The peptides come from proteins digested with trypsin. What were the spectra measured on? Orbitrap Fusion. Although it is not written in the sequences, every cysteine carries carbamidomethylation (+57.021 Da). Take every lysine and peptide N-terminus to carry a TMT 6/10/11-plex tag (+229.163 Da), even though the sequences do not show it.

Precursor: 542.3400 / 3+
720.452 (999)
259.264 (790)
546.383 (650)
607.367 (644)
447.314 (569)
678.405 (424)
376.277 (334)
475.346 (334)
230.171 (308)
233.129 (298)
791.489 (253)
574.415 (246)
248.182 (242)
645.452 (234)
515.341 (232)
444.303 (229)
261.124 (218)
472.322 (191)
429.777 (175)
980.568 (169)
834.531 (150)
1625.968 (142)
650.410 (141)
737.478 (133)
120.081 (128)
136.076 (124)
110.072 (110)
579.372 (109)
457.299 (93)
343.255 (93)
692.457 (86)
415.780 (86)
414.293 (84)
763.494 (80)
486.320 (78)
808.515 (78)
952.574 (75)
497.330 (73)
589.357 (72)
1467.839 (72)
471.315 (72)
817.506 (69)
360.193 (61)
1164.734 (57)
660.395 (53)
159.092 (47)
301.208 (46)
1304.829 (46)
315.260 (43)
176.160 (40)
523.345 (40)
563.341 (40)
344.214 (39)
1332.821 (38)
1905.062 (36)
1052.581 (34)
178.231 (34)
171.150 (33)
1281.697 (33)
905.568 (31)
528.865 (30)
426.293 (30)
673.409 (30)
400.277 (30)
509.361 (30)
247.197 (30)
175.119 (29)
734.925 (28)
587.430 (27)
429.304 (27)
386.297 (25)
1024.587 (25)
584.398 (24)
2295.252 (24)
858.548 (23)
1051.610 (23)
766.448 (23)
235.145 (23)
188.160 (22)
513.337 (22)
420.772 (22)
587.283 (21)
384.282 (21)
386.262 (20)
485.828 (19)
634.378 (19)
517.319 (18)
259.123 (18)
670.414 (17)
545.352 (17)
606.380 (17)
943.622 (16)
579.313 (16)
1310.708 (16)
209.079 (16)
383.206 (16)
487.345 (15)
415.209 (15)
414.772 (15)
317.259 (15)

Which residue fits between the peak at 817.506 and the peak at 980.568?
The peaks are 163.062 apart, matching tyrosine (Y) with residue mass 163.063.

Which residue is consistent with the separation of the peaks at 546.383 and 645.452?
The difference is 99.069, which corresponds to valine (V), residue mass 99.068.

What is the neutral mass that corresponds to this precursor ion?
The expression (m/z − 1.00728) × 3 evaluates to 1623.998 Da.

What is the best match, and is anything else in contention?
LTYLPYVVKA [very high, 99%]

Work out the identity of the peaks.
- 136.08: imm(Y)
- 230.17: intact tag
- 315.26: a1
- 343.26: b1
- 360.19: PYV internal
- 426.29: b2-18
- 429.30: y2-18
- 444.30: b2
- 447.31: y2
- 546.38: y3
- 579.37: a3
- 589.36: b3-18
- 607.37: b3
- 645.45: y4
- 692.46: a4
- 720.45: b4
- 791.49: y5-17
- 808.52: y5
- 817.51: b5
- 905.57: y6
- 952.57: a6
- 980.57: b6

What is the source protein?
Dihydrolipoyllysine-residue acetyltransferase component of pyruvate dehydrogenase complex (pdhC, P21883), residues 267 to 276.

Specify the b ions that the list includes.
b1, b2, b3, b4, b5 and b6.

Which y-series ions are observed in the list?
y2, y3, y4, y5 and y6.